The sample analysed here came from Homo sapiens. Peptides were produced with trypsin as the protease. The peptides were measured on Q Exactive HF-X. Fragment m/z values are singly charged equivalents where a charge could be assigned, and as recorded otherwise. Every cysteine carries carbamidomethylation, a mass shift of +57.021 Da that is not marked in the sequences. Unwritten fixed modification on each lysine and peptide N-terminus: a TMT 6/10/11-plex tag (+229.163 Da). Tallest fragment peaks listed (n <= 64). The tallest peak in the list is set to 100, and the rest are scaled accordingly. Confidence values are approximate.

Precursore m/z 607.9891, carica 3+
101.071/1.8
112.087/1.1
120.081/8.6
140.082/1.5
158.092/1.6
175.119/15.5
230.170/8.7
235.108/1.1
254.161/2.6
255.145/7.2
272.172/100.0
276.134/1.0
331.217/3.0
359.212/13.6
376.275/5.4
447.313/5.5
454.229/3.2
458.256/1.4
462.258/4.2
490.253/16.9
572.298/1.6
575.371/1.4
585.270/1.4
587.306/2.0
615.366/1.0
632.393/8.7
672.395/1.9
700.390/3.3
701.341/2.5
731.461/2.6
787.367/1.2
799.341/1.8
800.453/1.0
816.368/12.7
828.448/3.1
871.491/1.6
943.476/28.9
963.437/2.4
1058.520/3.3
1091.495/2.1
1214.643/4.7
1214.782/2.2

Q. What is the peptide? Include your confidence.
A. NNNEDFQVGQAK
Probability: 0.99

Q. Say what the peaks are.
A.
immonium Q 101.071
immonium F 120.081
tag ion 230.170
y1 376.275
y2 447.313
b2 458.256
b3 572.298
y3 575.371
y4-17 615.366
y4 632.393
b4 701.341
y5 731.461
b5-17 799.341
b5 816.368
b6 963.437
b7 1091.495

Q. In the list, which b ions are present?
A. b2, b3, b4, b5, b6 and b7.

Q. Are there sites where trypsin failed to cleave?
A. No site was missed.

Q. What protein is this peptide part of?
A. Transketolase (TKT, P29401), residues 482 to 493.

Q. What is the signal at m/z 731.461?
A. The ion y5 gives the peak at m/z 731.461; it corresponds to the last 5 residues (VGQAK), charge 1+.